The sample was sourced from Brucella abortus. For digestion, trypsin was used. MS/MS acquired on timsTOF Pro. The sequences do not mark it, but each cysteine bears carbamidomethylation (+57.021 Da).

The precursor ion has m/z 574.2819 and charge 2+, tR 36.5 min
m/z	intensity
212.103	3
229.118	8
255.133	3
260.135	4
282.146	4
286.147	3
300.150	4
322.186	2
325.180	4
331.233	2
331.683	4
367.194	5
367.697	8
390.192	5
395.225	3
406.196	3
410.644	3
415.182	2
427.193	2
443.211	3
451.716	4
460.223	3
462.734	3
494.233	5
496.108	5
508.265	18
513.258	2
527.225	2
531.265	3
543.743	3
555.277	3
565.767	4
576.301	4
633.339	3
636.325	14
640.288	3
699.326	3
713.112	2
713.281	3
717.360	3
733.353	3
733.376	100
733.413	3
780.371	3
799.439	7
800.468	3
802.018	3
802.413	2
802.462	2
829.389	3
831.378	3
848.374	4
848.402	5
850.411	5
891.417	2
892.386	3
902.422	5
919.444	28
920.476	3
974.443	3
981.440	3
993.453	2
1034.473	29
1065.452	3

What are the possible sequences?
LDADPQWFR (confident)

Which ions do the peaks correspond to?
b2 at 229.12; b3-H2O at 282.15; b3 at 300.15; y2 at 322.19; y5^2 at 367.19; b4 at 415.18; y7-NH3^2 at 451.72; y7^2 at 460.22; y3 at 508.27; int(DPQW) at 527.23; prec-NH3^2 at 565.77; y4 at 636.33; b6 at 640.29; y5 at 733.38; y6-NH3 at 831.38; y6 at 848.40; y7-NH3 at 902.42; y7 at 919.44; y8 at 1034.47

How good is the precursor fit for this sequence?
Since the calculated m/z is 574.2802, the error works out to +3.0 ppm.